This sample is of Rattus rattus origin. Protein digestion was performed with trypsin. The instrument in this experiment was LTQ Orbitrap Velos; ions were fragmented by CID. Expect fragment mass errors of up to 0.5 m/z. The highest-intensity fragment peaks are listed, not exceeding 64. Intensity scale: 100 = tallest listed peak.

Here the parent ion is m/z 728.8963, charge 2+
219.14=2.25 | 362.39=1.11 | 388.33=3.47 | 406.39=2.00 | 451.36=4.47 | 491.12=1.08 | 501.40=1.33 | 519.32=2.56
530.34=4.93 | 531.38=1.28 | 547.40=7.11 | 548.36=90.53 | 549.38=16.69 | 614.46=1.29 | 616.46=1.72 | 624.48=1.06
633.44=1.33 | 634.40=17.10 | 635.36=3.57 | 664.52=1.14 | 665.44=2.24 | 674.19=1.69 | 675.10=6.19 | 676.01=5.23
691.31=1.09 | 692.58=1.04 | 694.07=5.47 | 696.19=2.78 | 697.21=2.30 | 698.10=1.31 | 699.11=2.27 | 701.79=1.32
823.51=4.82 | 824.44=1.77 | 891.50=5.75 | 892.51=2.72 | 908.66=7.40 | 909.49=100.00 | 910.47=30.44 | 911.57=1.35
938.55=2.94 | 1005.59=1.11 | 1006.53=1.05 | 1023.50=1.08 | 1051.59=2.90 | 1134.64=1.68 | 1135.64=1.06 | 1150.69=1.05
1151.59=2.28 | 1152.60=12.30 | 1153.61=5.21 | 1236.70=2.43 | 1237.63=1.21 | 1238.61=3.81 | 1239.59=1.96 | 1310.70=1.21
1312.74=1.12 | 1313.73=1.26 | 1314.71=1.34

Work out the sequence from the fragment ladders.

The precursor is at m/z 728.8963, its charge is 2+, and its neutral mass is 1455.778 Da.

Start at 19.018 (water plus a proton) and follow the y series from the C-terminus:
y1 451.36: +432.34 = K(+304.21)
y2 548.36: +97.00 = P
y4 823.51: +275.15 = a gap that could be C(+57.02) + D, or F + Q, or M(+15.99) + Q
y5 938.55: +115.04 = D
y6 1051.59: +113.04 = L/I
Subtracting the last y ion from MH+: 405.20 = T with the terminal +304.21

Reading the b ions from the N-terminus, with a proton (1.007) as the start:
b2 519.32: +518.31 = a gap that could be D + V, or L/I + T, after taking off the terminal +304.21
b3 634.40: +115.08 = D
b5 909.49: +275.09 = a gap that could be C(+57.02) + D, or F + Q, or M(+15.99) + Q
MH+ less water exceeds the last b ion by 529.28, corresponding to a gap that could be K(+304.21) + P

The steps fix [iTRAQ8plex]-TLD[275.09]PK[iTRAQ8plex], where a mass stands for residues that they leave open. I and L are not distinguished.

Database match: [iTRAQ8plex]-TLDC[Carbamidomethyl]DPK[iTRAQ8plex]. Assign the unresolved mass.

The gap of 275.09 is C[Carbamidomethyl]D, calculated 275.058.
The whole peptide comes to 1455.785 Da, against 1455.778 measured.

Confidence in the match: strong, 95%
Fragment ions:
451.36 y(1)
519.32 b(2)
530.34 y(2)-H2O
548.36 y(2)
549.38 y(2) iso1
634.40 b(3)
635.36 b(3) iso1
823.51 y(4)
824.44 y(4) iso1
891.50 b(5)-H2O
892.51 b(5)-H2O iso1
909.49 b(5)
910.47 b(5) iso1
938.55 y(5)
1051.59 y(6)